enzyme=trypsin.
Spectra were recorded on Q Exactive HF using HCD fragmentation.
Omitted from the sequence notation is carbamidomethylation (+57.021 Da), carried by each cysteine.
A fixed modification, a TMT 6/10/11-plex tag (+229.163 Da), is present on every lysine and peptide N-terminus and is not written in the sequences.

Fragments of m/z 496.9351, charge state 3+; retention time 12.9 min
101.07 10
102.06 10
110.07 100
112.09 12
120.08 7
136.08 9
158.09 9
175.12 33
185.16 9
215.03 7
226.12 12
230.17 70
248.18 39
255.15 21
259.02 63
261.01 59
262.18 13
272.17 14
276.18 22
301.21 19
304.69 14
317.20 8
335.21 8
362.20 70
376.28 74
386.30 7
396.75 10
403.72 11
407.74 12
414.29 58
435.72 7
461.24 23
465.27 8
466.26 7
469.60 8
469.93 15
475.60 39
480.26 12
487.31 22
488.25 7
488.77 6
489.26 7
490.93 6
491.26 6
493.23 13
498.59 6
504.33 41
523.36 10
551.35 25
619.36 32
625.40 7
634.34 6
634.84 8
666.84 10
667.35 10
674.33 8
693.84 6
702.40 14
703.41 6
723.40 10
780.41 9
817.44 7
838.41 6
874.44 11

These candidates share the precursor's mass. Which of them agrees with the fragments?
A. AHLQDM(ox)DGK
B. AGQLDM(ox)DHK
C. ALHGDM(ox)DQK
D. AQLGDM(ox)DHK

C, i.e. ALHGDM(ox)DQK. Matched b and y ions stand at 4 for A, 2 for B, 12 for C and 2 for D.

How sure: 99%
Ions assigned: 101.07 = immonium Q | 110.07 = immonium H | 230.17 = cleaved tag | 276.18 = b3++ | 301.21 = b1+ | 304.69 = b4++ | 362.20 = b5++ | 376.28 = y1+ | 386.30 = a2+ | 414.29 = b2+ | 435.72 = b6++ | 475.60 = p-CH4SO+++ | 487.31 = y2-NH3+ | 490.93 = p-H2O+++ | 491.26 = p-NH3+++ | 493.23 = b7++ | 504.33 = y2+ | 523.36 = a3+ | 551.35 = b3+ | 619.36 = y3+ | 702.40 = y4-CH4SO+ | 723.40 = b5+ | 874.44 = y6-CH4SO+